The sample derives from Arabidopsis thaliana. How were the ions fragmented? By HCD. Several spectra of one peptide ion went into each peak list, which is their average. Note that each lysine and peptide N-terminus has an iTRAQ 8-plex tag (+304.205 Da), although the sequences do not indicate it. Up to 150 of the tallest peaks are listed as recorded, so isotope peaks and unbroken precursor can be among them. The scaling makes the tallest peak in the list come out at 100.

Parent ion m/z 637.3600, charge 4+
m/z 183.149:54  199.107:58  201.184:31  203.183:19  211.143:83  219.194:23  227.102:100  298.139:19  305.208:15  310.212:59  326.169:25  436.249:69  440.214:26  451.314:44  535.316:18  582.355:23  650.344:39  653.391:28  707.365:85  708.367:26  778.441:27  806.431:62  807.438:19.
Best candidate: MVDGVPLVIPEVNPEAMK
Assignment confidence: 0.90
PTMs: only the fixed ones | Formula: C100[13C]14H192N26[15N]2O32S2 | Monoisotopic mass: 2545.4109 Da | Bond coverage: 8 of 17 | Order not shown by the fragments: P6-E15
Marked peaks: {"451.314": "y(1)+", "582.355": "y(2)+", "653.391": "y(3)+", "436.249": "b(1)+", "535.316": "b(2)+", "650.344": "b(3)+", "707.365": "b(4)+", "806.431": "b(5)+", "778.441": "a(5)+", "183.149": "PL-CO internal", "199.107": "PE-CO internal", "211.143": "PL internal", "227.102": "PE internal", "298.139": "PEA internal", "310.212": "VPL internal", "326.169": "PEV internal", "440.214": "PEVN internal", "305.208": "intact tag", "708.367": "b(4)+ isotope", "807.438": "b(5)+ isotope"}